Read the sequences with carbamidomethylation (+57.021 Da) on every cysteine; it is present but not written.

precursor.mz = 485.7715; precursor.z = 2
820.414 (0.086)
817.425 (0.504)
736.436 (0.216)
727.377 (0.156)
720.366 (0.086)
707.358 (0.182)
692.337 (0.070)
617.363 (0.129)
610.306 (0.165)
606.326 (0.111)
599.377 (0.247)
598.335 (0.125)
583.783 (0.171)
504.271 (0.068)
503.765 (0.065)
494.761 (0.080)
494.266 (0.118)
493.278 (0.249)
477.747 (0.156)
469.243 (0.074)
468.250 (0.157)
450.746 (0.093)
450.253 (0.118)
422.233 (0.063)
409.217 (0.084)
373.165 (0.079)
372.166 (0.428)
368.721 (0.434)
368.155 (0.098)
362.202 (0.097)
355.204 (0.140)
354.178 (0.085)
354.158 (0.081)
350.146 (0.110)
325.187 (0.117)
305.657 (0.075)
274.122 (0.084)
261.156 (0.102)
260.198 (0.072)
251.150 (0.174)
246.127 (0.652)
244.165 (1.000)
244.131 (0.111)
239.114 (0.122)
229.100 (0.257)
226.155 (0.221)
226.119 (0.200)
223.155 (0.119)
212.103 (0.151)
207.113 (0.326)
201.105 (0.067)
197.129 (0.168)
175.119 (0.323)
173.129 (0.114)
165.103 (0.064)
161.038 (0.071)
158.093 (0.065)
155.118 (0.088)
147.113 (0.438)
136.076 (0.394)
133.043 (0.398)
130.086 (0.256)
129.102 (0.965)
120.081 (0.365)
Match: AYHLLEPK
Certainty: secure, 99%
PTMs: none
Molecular formula: C46H71N11O12
Calculated mass: 969.5284 Da
Precursor mass error: +0.1 ppm
Explained intensity: 45%
Cleavages seen: 6 of 7
Order not fixed by the main ion series: none
Explained peaks: 129.10 y1-H2O | 130.09 y1-NH3 | 136.08 immonium Y | 147.11 y1 | 207.11 a2 | 226.16 y2-H2O | 244.17 y2 | 354.16 b3-H2O | 368.72 y6^2 | 372.17 b3 | 450.25 y7^2 | 493.28 int(HLLE) | 598.34 b5 | 599.38 y5 | 727.38 b6 | 736.44 y6
Further peaks fit a co-eluting peptide: CLETHPNLMTNK/3 at m/z 486.57, with 261.16 y2 | 274.12 b2 | 362.20 y3 | 606.33 y5 | 720.37 y6 | 817.43 y7

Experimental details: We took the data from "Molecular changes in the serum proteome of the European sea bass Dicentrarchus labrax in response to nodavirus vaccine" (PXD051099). The origin of the sample is Dicentrarchus labrax. Sample details: material: blood serum. Cleavage enzyme: trypsin. Acquisition instrument: Orbitrap Exploris 480.